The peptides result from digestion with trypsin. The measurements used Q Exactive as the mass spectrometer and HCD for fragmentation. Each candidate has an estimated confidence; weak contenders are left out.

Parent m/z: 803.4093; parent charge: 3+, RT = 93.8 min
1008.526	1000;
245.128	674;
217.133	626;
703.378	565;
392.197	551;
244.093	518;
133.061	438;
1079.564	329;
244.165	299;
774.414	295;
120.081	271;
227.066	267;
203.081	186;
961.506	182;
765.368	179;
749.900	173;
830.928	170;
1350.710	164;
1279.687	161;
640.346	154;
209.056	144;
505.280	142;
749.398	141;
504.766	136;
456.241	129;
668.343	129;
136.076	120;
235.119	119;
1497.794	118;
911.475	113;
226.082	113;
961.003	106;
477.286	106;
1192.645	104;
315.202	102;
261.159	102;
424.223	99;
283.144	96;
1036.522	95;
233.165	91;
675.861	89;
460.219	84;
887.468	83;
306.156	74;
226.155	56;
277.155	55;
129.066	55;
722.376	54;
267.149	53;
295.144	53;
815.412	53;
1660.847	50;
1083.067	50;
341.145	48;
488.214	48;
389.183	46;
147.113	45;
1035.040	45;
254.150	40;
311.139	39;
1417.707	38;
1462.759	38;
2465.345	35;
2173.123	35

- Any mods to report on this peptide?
  No, nothing to report.

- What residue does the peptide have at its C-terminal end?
  The residue is lysine (K).

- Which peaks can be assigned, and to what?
  F immonium 120.081, Y immonium 136.076, y1 147.113, int. PF-CO 217.133, b2-H2O 226.082, y2-H2O 226.155, b2-NH3 227.066, int. FL-CO 233.165, int. PH 235.119, b2 244.093, y2 244.165, int. PF 245.128, int. FL 261.159, int. FF-CO 267.149, int. LY 277.155, int. YF-CO 283.144, int. FF 295.144, int. APH 306.156, int. YF 311.139, y3 315.202, b3 341.145, int. PYQ 389.183, int. PFF 392.197, int. FLY 424.223, y8++ 456.241, a4 460.219, b4 488.214, y9++ 504.766, int. PFFL 505.280, y12++ 640.346, int. PFFLY 668.343, y13++ 675.861, y6 703.378, y19+++ 722.376, y14++ 749.398, y14++ M+1 749.900, y7 774.414, int. PFFLYF 815.412, y15++ 830.928, y16++ 887.468, y8 911.475, y17++ 961.003, y17++ M+1 961.506, y9 1008.526, y10 1079.564, y19++ 1083.067, y11 1192.645, y12 1279.687, y13 1350.710, y14 1497.794, y15 1660.847

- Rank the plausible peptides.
  DQPFFLYFASLAPHAPYQAPK, probability 99%